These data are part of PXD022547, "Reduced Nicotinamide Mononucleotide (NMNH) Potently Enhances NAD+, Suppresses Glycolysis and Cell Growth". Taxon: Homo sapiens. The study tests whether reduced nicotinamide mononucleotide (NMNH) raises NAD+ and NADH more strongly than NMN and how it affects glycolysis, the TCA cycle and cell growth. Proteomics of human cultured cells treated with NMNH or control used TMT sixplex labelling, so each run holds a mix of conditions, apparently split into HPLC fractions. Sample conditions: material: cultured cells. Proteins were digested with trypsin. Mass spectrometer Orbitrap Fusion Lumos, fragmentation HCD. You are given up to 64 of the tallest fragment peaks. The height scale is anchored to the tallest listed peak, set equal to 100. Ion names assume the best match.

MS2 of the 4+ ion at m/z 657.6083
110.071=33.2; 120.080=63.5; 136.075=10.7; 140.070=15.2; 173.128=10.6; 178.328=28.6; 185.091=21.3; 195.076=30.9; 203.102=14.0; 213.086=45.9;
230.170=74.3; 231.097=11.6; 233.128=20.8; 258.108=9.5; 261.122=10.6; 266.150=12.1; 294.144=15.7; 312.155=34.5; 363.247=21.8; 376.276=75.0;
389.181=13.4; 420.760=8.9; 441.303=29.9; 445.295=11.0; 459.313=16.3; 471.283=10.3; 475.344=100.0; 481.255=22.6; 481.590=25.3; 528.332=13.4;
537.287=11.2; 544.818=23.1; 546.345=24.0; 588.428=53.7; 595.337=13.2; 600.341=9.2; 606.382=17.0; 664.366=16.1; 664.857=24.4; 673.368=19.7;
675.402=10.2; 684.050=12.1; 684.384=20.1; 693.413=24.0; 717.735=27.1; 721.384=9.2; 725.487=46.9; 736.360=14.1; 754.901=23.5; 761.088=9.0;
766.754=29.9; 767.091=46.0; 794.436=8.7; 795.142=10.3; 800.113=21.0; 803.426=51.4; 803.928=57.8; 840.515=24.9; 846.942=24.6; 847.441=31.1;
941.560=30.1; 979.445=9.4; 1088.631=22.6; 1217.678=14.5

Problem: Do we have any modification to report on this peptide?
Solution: Yes. Present: a TMT 6/10/11-plex tag on K6 and a TMT 6/10/11-plex tag on K18.

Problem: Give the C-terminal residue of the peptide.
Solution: K (lysine).

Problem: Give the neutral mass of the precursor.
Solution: Evaluating 4 × (m/z − 1.00728) gives 2626.404 Da.

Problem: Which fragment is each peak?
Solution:
imm(H): 110.071
imm(F): 120.080
imm(Y): 136.075
SP internal: 185.091
a2: 203.102
b2-18: 213.086
tag ion: 230.170
b2: 231.097
PY-28 internal: 233.128
QE internal: 258.108
PY internal: 261.122
b3-18: 312.155
y4^2+: 363.247
y1: 376.276
PYQ internal: 389.181
y5^2+: 420.760
TK(+229.16)-18 internal: 441.303
K(+229.16)S internal: 445.295
TK(+229.16) internal: 459.313
y6^2+: 471.283
y2: 475.344
TK(+229.16)S-18 internal: 528.332
y7^2+: 544.818
TK(+229.16)S internal: 546.345
y3: 588.428
FTK(+229.16) internal: 606.382
y9-18^2+: 664.366
y9-17^2+: 664.857
y9^2+: 673.368
y13^3+: 684.050
y13^3+ 13C: 684.384
FTK(+229.16)S internal: 693.413
y14^3+: 717.735
y4: 725.487
y10^2+: 754.901
y15^3+: 766.754
y15^3+ 13C: 767.091
y11^2+: 803.426
y11^2+ 13C: 803.928
y5: 840.515
y12^2+: 846.942
y12^2+ 13C: 847.441
y6: 941.560
y7: 1088.631
y8: 1217.678

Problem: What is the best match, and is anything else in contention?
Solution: ETVFTK(+229.16)SPYQEFTDHLVK(+229.16), probability 99%

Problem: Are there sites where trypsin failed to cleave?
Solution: Missed sites: 1, after K6.